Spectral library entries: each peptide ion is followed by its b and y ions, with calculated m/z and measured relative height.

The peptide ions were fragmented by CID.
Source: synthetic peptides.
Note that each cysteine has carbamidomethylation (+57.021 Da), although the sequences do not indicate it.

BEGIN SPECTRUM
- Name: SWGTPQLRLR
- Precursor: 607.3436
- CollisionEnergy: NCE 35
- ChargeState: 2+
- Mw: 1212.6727
Peak m/z     rel. int.    label
======================================
175.119      19           y1
274.119      100          b2
288.203      24           y2
331.140      24           b3
343.227      5            y5^2
391.753      62           y6^2
432.188      43           b4
442.277      38           y7^2
444.304      19           y3
470.788      90           y8^2
520.288      10           b9^2
529.241      14           b5
557.388      24           y4
563.828      48           y9^2
685.447      10           y5
782.500      86           y6
883.547      10           y7
926.484      38           b8
940.569      33           y8
1039.568     67           b9
END SPECTRUM

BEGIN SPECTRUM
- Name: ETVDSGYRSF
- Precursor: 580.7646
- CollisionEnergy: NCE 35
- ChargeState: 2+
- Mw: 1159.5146
Peak m/z     rel. int.    label
======================================
166.086      4            y1
231.098      6            b2
253.118      38           y2
330.166      4            b3
409.219      73           y3
416.185      4            y7^2
445.193      12           b4
465.719      17           y8^2
498.225      8            b9^2
516.243      4            y9^2
532.225      8            b5
572.283      60           y4
629.304      100          y5
716.336      68           y6
752.310      5            b7
831.363      81           y7
908.411      19           b8
930.432      26           y8
995.443      8            b9
END SPECTRUM

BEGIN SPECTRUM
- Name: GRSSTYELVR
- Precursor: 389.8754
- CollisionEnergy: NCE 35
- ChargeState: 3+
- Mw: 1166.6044
Peak m/z     rel. int.    label
======================================
175.119      45           y1
194.139      5            y3^2
214.130      1            b2
245.124      8            b5^2
258.661      17           y4^2
274.187      35           y2
326.656      91           b6^2
340.192      30           y5^2
434.232      6            y7^2
447.719      41           b8^2
477.748      3            y8^2
489.242      29           b5
497.254      11           b9^2
516.314      100          y4
652.305      17           b6
679.377      7            y5
781.348      5            b7
END SPECTRUM